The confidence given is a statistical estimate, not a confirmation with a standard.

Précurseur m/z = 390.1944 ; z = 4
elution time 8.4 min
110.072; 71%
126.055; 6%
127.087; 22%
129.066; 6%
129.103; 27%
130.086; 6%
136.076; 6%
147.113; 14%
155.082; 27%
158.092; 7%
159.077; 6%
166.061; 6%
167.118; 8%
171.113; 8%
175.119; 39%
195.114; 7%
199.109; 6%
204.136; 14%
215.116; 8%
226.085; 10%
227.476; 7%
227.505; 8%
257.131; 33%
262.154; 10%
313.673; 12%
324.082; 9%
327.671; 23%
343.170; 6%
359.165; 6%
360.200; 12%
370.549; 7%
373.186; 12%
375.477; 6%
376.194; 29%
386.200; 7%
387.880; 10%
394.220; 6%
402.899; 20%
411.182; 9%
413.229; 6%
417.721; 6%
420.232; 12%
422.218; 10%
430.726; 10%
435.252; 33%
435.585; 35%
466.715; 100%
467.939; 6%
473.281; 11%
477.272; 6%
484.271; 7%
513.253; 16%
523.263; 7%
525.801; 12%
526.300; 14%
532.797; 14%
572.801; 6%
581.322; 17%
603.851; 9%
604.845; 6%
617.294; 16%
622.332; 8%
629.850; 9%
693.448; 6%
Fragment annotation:
466.715 b7(2+)
110.072 H immonium
175.119 y1
257.131 y4(2+)
376.194 y3
327.671 b5(2+)
513.253 y4
313.673 y5(2+)
262.154 y2
158.092 y1-17
523.263 b8(2+)
359.165 y3-17
136.076 Y immonium
Candidate sequences:
1. RRPEDYDIHNSR | secure
Modifications: none | Elemental formula: C64H100N24O22 | Monoisotopic mass: 1556.7444 Da | Mass error: +2.6 ppm | Organism: Bos taurus | Order not shown by the fragments: R1-D5, Y6-D7

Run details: Sampled organism(s): Bos taurus. Sample conditions: strain: Holstein; material: rumen epithelium. The digest was prepared with trypsin. Acquisition: HCD on Q Exactive HF.